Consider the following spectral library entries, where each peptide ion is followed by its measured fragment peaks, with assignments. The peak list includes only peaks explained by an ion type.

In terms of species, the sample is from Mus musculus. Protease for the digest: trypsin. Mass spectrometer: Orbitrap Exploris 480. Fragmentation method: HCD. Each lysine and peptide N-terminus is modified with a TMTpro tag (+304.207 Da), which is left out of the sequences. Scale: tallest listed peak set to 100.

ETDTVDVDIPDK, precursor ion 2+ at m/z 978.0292
215.103	1.37 (int VD)
305.215	16.49 (cleaved tag)
330.130	1.99 (int DVD)
406.262	5.55 (a1)
434.258	22.06 (b1)
451.320	52.56 (y1)
507.312	1.04 (a2)
535.306	7.82 (b2)
548.337	1.33 (y2-H2O)
549.321	1.16 (y2-NH3)
566.348	6.18 (y2)
645.391	1.30 (y3-H2O)
650.333	33.00 (b3)
663.402	100.00 (y3)
723.387	3.99 (a4)
733.372	4.03 (b4-H2O)
751.382	19.36 (b4)
776.486	29.30 (y4)
822.455	6.56 (a5)
832.441	4.20 (b5-H2O)
850.450	14.73 (b5)
891.513	8.21 (y5)
947.469	2.90 (b6-H2O)
965.478	45.51 (b6)
969.025	3.46 (p-H2O++)
990.584	7.03 (y6)
1064.547	11.09 (b7)
1105.608	4.24 (y7)
1161.563	6.04 (b8-H2O)
1179.573	70.91 (b8)
1264.663	1.35 (a9)
1274.645	1.22 (b9-H2O)
1292.657	15.65 (b9)
1305.726	3.26 (y9)
1504.736	2.97 (b11)
Est. probability: 99%

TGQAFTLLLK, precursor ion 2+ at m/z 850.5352
101.072	6.66 (Q immonium)
120.081	18.04 (F immonium)
186.088	3.44 (int GQ)
215.139	4.51 (int TL)
302.150	4.39 (int AFT-H2O)
305.214	45.77 (cleaved tag)
320.161	2.12 (int AFT)
378.267	8.97 (a1)
406.262	30.72 (b1)
433.245	2.05 (int AFTL)
445.273	2.14 (b2-H2O)
451.320	100.00 (y1)
463.284	20.83 (b2)
563.348	14.88 (a3)
564.405	51.81 (y2)
591.343	62.39 (b3)
634.386	14.66 (a4)
644.369	1.99 (b4-H2O)
662.381	61.12 (b4)
677.490	37.23 (y3)
781.455	24.19 (a5)
790.574	22.76 (y4)
809.450	58.36 (b5)
841.530	3.35 (p-H2O++)
882.503	9.40 (a6)
891.622	22.52 (y5)
892.487	27.85 (b6-H2O)
910.497	73.10 (b6)
995.588	13.44 (a7)
1005.570	31.06 (b7-H2O)
1023.582	58.82 (b7)
1038.690	12.81 (y6)
1108.671	5.88 (a8)
1109.728	7.17 (y7)
1118.652	3.42 (b8-H2O)
1136.666	54.16 (b8)
1249.750	18.67 (b9)
1294.807	6.43 (y9)
Est. probability: 99%

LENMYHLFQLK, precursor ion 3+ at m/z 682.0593
101.072	1.54 (Q immonium)
104.054	9.39 (M immonium)
110.072	100.00 (H immonium)
120.081	8.59 (F immonium)
136.076	32.25 (Y immonium)
223.156	6.05 (int HL-CO)
251.151	7.01 (int HL)
273.135	3.03 (int YH-CO)
276.135	1.61 (int FQ)
301.130	3.38 (int YH)
305.214	5.31 (cleaved tag)
389.220	1.17 (int LFQ)
390.304	5.80 (a1)
398.220	1.90 (int HLF)
414.215	1.81 (int YHL)
418.299	10.36 (b1)
432.172	1.20 (int MYH)
451.321	23.75 (y1)
526.280	1.99 (int HLFQ)
546.780	25.56 (b6++)
547.343	7.18 (b2)
564.406	17.32 (y2)
603.321	6.41 (b7++)
633.393	1.48 (a3)
661.387	41.50 (b3)
674.456	1.48 (y3-H2O)
675.438	6.54 (y3-NH3)
676.857	2.71 (b8++)
692.466	8.97 (y3)
740.887	2.06 (b9++)
764.433	10.83 (a4)
792.429	55.08 (b4)
839.535	19.37 (y4)
927.498	14.66 (a5)
938.469	1.51 (b5-NH3)
952.620	8.37 (y5)
955.492	61.52 (b5)
1064.556	2.01 (a6)
1089.678	2.09 (y6)
1092.550	4.33 (b6)
Est. probability: 99%